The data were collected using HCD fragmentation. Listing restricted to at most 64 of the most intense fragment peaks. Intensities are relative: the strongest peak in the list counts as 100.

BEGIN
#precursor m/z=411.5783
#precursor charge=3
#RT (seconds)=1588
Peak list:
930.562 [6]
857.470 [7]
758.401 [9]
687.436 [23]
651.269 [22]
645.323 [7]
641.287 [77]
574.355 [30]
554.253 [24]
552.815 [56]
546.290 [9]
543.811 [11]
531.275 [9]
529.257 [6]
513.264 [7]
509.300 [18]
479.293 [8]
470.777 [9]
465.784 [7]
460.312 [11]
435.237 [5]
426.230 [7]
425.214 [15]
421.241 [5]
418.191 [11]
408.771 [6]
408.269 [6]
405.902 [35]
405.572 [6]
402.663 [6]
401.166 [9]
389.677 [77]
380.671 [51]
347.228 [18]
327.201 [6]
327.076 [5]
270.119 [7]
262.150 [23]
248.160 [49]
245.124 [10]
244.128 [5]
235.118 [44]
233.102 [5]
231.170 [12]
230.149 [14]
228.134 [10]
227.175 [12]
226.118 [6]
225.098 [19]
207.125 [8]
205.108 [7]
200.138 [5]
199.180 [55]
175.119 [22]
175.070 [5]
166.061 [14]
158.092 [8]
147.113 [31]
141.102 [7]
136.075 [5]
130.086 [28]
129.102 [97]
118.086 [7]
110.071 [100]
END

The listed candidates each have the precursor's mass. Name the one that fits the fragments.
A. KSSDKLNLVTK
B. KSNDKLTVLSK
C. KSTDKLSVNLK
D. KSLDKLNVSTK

KSSDKLNLVTK, listed as A. Per candidate, the matched b and y ions number 14 for A, 5 for B, 4 for C and 5 for D.

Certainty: very high
Marked peaks:
| m/z | ion |
|---|---|
| 147.11 | y1 |
| 248.16 | y2 |
| 347.23 | y3 |
| 460.31 | y4 |
| 574.36 | y5 |
| 687.44 | y6 |
| 408.27 | y7^2 |
| 930.56 | y8 |
| 465.78 | y8^2 |
| 509.30 | y9^2 |
| 552.82 | y10^2 |
| 418.19 | b4 |
| 546.29 | b5 |
| 543.81 | b10^2 |
| 129.10 | y1-H2O |
| 130.09 | y1-NH3 |
| 230.15 | y2-H2O |
| 401.17 | b4-NH3 |
| 529.26 | b5-NH3 |
| 435.24 | b8-NH3^2 |
| 405.57 | p-H2O^3 |
| 405.90 | p-NH3^3 |
| 327.20 | internal NLV |
| 408.77 | y7^2 M+1 |